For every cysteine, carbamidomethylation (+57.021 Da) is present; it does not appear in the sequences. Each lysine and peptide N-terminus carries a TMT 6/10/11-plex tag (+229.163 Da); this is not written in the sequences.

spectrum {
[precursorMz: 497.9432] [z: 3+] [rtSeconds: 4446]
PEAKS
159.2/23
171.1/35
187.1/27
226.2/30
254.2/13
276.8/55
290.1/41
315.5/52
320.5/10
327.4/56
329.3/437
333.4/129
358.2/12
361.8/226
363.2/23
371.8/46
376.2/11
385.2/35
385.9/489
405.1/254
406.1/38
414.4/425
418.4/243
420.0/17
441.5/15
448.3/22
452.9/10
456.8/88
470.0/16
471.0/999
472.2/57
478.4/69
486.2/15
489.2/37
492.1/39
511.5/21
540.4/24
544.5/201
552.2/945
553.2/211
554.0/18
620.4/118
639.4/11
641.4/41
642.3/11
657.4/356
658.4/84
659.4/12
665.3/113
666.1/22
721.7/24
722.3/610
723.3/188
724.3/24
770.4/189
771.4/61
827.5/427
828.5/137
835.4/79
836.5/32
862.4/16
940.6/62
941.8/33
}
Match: QIWLGLFDDR 0.99
Mods: only the fixed ones | Formula: C67[13C]4H107N16[15N]O18 | Calculated monoisotopic mass: 1490.8085 Da | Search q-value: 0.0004 | Protein match: Arf-GAP domain and FG repeat-containing protein 1 (AGFG1, P52594) | Protein positions: 91-100 | Protein's organism: Homo sapiens | Precursor neutral mass: 1490.808 Da | Stretches of unproven order: I2-W3, D9-R10
Annotation: {"y2": 290.1, "y3": 405.1, "y4": 552.2, "y4^2": 276.8, "y5": 665.3, "y5^2": 333.4, "y6": 722.3, "y6^2": 361.8, "y7": 835.4, "y7^2": 418.4, "b1": 358.2, "b3": 657.4, "b3^2": 329.3, "b4": 770.4, "b4^2": 385.9, "b5": 827.5, "b5^2": 414.4, "b6": 940.6, "b6^2": 471.0, "b7^2": 544.5, "imm. W": 159.2, "y3 13C": 406.1, "y4 13C": 553.2, "b3 13C": 658.4, "y5 13C": 666.1, "y6 13C": 723.3, "b4 13C": 771.4, "b5 13C": 828.5, "y7 13C": 836.5, "b6 13C": 941.8}

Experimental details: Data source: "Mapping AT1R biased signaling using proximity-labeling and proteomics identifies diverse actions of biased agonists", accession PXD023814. The origin of the sample is Homo sapiens. The study maps proteins near the angiotensin II type 1 receptor (AT1R) after stimulation with six ligands of different bias (full agonist, partial agonist, G protein-biased and beta-arrestin-biased agonists) at 90 s, 10 min and 60 min, using APEX peroxidase proximity labeling in receptor-overexpressing cells. Biotinylated proteins were enriched and quantified by multiplexed TMT proteomics, with four independent experiments per time point. Experimental condition: material: cells (streptavidin-enriched proximity-labeled proteins); genotype: doxycycline-inducible AT1R-APEX overexpression; extract: biotin-streptavidin enrichment; method: TMT multiplexed labeling, Orbitrap. Cleavage enzyme: trypsin. Dissociation method: CID. Fragments were measured at unit resolution, so match them within 0.5 m/z.